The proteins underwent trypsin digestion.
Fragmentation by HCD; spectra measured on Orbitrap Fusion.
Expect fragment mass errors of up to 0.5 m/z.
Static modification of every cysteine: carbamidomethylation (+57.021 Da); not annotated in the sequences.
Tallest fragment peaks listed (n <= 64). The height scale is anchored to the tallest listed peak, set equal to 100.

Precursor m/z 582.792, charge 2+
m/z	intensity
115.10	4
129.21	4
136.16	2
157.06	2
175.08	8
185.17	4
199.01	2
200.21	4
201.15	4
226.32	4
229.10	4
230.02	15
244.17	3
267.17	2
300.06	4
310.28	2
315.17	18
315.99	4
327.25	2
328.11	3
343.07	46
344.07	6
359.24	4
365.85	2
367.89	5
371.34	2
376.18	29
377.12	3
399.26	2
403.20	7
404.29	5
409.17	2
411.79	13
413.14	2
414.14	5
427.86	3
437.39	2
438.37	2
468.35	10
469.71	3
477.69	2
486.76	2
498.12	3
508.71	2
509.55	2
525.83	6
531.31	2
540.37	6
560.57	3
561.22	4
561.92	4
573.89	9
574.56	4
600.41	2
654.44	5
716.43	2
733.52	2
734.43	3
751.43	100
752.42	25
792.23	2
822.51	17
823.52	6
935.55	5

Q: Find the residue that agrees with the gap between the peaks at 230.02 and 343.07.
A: A residue mass of 113.08, that of leucine or isoleucine (L/I), matches the observed gap of 113.05.

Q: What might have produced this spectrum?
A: (carb)-ADLAPNHVER
Estimated probability: 90%

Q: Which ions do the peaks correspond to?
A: b1 at 115.10; y1-H2O at 157.06; y1 at 175.08; b2 at 230.02; a3 at 315.17; b3 at 343.07; y6^2 at 376.18; y3 at 403.20; y7^2 at 411.79; b4 at 414.14; y8^2 at 468.35; y4 at 540.37; precursor-H2O^2 at 573.89; y5 at 654.44; y6 at 751.43; y6 iso1 at 752.42; y7 at 822.51; y7 iso1 at 823.52; y8 at 935.55

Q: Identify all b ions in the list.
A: b1, b2, b3 and b4.

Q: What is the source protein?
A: Peptidyl-prolyl cis-trans isomerase (ppiB, A0A1S1P3R2), residues 23 to 32.

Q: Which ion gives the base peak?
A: At m/z 751.43: y6, corresponding to the last 6 residues (PNHVER), charge 1+.

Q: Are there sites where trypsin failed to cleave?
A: There are none.